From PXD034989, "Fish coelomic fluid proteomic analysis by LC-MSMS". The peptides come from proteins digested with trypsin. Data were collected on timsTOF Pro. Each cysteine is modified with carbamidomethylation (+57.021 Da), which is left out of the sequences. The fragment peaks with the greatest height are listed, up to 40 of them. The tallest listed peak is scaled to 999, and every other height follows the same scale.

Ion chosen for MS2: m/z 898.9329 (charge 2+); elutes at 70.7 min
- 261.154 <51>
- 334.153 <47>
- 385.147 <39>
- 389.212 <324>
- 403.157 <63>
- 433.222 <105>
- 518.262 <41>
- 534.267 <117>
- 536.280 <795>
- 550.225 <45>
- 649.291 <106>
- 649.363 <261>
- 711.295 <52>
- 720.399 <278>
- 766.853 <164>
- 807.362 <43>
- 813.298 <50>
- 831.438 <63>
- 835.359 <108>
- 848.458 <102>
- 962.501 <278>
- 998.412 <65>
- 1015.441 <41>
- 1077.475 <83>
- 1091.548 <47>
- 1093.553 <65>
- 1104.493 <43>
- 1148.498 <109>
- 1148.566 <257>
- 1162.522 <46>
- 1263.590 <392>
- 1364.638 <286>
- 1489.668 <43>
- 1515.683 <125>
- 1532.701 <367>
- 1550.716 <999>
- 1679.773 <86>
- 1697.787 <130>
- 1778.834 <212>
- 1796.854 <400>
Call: VFWTDGENQAIFGANK, probability 0.99
PTMs: none | Calculated mass: 1795.8529 Da | Backbone bonds with an ion: 13 of 15 | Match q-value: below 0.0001 | Protein match: Very low density lipoprotein receptor (vldlr, A0A8D0AQF4) | Neutral mass: 1795.851 Da | Residues the ladder does not order: G13-A14, N15-K16
Marked peaks: 261.154: y2; 334.153: int. FW; 385.147: int. WTD-H2O; 389.212: y4; 403.157: int. WTD; 433.222: b3; 534.267: b4; 536.280: y5; 550.225: int. FWTD; 649.291: b5; 649.363: y6; 720.399: y7; 766.853: y14-H2O++; 807.362: a7; 831.438: y8-NH3; 835.359: b7; 848.458: y8; 962.501: y9; 1091.548: y10; 1148.498: b10; 1148.566: y11; 1263.590: y12; 1364.638: y13; 1532.701: y14-H2O; 1550.716: y14; 1679.773: y15-H2O; 1697.787: y15; 1796.854: precursor